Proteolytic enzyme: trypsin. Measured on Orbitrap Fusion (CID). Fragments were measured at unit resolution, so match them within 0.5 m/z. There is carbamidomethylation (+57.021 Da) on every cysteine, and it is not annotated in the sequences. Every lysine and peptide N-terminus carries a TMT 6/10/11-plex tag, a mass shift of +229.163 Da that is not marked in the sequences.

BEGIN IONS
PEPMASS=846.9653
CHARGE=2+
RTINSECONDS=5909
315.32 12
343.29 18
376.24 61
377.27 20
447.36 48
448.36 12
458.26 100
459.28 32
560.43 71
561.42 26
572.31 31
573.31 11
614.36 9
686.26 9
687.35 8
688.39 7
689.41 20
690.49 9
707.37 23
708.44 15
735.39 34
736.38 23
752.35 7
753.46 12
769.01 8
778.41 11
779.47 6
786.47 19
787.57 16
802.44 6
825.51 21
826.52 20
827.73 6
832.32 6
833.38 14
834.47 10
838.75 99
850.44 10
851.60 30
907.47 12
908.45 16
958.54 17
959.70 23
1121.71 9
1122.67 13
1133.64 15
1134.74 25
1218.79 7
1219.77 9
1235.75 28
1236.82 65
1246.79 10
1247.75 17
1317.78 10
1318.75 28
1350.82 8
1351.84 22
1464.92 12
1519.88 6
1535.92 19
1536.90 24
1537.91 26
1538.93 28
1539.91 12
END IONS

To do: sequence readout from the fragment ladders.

Since the precursor at m/z 846.9653 has charge 2+, its neutral mass is 1691.916 Da.

y ions, from the C-terminus, starting at water plus a proton (19.018):
y1 376.24: +357.22 = K(+229.16)
y2 447.36: +71.12 = A
y3 560.43: +113.07 = L/I
y4 689.41: +128.98 = E
y5 786.47: +97.06 = P
y7 958.54: +172.07 = a gap, perhaps A + T, or D + G
y8 1121.71: +163.17 = Y
y9 1235.75: +114.04 = N
Taking the last y ion from MH+ leaves 457.17 = a gap, perhaps D + L/I, or E + V, or M + P, or N + N, after taking off the terminal +229.16

b-ion ladder, read starting at the N-terminus, from a single proton (1.007):
b1 343.29: +342.28 = L/I with the terminal +229.16
b2 458.26: +114.97 = D
b3 572.31: +114.05 = N
b4 735.39: +163.08 = Y
b5 850.44: +115.05 = D
b6 907.47: +57.03 = G
b8 1133.64: +226.17 = a gap, perhaps E + P, or L/I + L/I
b10 1317.78: +184.14 = a gap, perhaps A + L/I, or P + S
Gap from the last b ion to MH+ - H2O: 357.13 = K(+229.16)

Peptide matched to the spectrum: LDNYDGPELAK, computed mass 1691.914 Da. The ladders do not distinguish L from I.

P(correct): 0.99
Labelled peaks:
376.24 → y1
447.36 → y2
560.43 → y3
689.41 → y4
786.47 → y5
958.54 → y7
1121.71 → y8
1235.75 → y9
343.29 → b1
458.26 → b2
572.31 → b3
735.39 → b4
850.44 → b5
907.47 → b6
1133.64 → b8
1317.78 → b10
825.51 → y6-18
832.32 → b5-18
833.38 → b5-17
315.32 → a1
707.37 → a4
377.27 → y1 iso1
448.36 → y2 iso1
459.28 → b2 iso1
573.31 → b3 iso1
690.49 → y4 iso1